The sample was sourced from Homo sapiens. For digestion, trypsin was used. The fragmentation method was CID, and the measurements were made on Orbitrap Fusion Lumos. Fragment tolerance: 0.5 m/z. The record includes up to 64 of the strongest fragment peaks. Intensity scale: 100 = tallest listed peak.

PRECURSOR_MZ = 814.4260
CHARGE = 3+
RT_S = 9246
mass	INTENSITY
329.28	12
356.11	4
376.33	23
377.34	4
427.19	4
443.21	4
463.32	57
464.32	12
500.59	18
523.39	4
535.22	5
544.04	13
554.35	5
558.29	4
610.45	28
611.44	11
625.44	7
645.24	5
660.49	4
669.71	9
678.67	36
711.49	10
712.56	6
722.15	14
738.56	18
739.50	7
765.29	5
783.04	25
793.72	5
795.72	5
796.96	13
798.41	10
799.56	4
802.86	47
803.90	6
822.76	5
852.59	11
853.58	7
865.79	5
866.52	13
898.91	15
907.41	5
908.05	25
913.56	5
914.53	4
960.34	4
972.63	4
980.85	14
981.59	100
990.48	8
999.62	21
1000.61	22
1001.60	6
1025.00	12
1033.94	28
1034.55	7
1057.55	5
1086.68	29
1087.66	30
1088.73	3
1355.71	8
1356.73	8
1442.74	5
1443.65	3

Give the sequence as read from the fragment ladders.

The neutral mass of the precursor (m/z 814.4260, 3+) is 2440.256 Da.

y ions: C-terminus first, starting mass water plus a proton (19.018):
y1 376.33: +357.31 = K(+229.16)
y2 463.32: +86.99 = S
y3 610.45: +147.13 = F
y4 711.49: +101.04 = T
y5 798.41: +86.92 = S
y6 913.56: +115.15 = D
y7 1000.61: +87.05 = S
y(n) 1355.71: +355.10 = a gap of unknown composition
y(n) 1442.74: +87.03 = S
Mass difference, last y ion to MH+: 998.52 = a gap of unknown composition

b series, N-terminal residue first, counted from a proton (1.007):
b1 329.28: +328.27 = V with the terminal +229.16
b3 554.35: +225.07 = perhaps P + Q (order unknown)
b4 625.44: +71.09 = A
b5 738.56: +113.12 = L/I
b7 999.62: +261.06 = perhaps C(+57.02) + T, or F + N, or M(+15.99) + N (order unknown)
b8 1086.68: +87.06 = S

Putting the steps together: (tmt)-V(225.07 Da)AL(261.06 Da)S(355.10 Da)SDSTFSK(tmt). This is not a full sequence. Any L could be I.

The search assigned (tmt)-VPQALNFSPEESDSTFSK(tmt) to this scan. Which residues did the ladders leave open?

The gap of 225.07 is PQ, calculated 225.111.
The gap of 261.06 is NF, calculated 261.111.
The gap of 355.10 is PEE, calculated 355.138.
Whole peptide: calculated 2440.253 Da, measured 2440.256.

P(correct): 0.99
Peak annotations: 376.33 is y1, 463.32 is y2, 610.45 is y3, 711.49 is y4, 798.41 is y5, 913.56 is y6, 1000.61 is y7, 1355.71 is y10, 678.67 is y10 2+, 1442.74 is y11, 722.15 is y11 2+, 795.72 is y12 2+, 329.28 is b1, 554.35 is b3, 625.44 is b4, 738.56 is b5, 999.62 is b7, 1086.68 is b8, 544.04 is b8 2+, 1033.94 is b17 2+, 500.59 is b7 2+ or y7 2+, 852.59 is b6 or y13 2+, 377.34 is y1 isotope, 464.32 is y2 isotope, 611.44 is y3 isotope, 739.50 is b5 isotope, 799.56 is y5 isotope, 914.53 is y6 isotope, 1001.60 is y7 isotope, 1356.73 is y10 isotope, 1443.65 is y11 isotope